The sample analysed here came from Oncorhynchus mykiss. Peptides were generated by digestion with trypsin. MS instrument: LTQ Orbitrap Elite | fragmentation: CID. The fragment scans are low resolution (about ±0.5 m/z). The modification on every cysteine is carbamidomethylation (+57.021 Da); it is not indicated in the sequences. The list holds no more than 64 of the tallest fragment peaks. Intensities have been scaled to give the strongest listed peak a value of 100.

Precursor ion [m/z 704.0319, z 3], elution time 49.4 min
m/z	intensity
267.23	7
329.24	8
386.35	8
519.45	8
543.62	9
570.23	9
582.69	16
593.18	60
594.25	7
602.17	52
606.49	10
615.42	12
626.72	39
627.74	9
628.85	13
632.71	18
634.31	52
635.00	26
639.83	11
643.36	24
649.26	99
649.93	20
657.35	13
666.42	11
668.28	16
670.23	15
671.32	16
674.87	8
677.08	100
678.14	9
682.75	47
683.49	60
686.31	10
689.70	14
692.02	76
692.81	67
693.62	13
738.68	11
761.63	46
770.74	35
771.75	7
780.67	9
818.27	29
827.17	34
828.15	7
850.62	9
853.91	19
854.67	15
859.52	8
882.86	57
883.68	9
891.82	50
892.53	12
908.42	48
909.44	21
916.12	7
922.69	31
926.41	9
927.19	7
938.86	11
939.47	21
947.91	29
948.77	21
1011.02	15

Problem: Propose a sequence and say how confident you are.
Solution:
1. TNIELHAEVRPSIVM[Oxidation]HTF 85%
2. TNIELHAEVRP[Oxidation]SIVMHTF 10%
3. TNIELH[Oxidation]AEVRPSIVMHTF 5%

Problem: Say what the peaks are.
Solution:
267.23,y2
329.24,b3
386.35,y3-H2O
582.69,b10(2+)
602.17,y10(2+)
649.26,b17(3+)
666.42,y11(2+)
770.74,y13(2+)
780.67,b14(2+)
827.17,y14(2+)
850.62,y7
853.91,b15(2+)
891.82,y15(2+)
908.42,b8
909.44,b8 M+1
922.69,b16(2+)
947.91,y16(2+)

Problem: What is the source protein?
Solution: Vitellogenin (vtg1, Q92093), residues 836 to 853 (not unique: other genes encoding it, 42).

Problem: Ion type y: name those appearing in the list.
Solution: y2, y7, y10, y11, y13, y14, y15 and y16.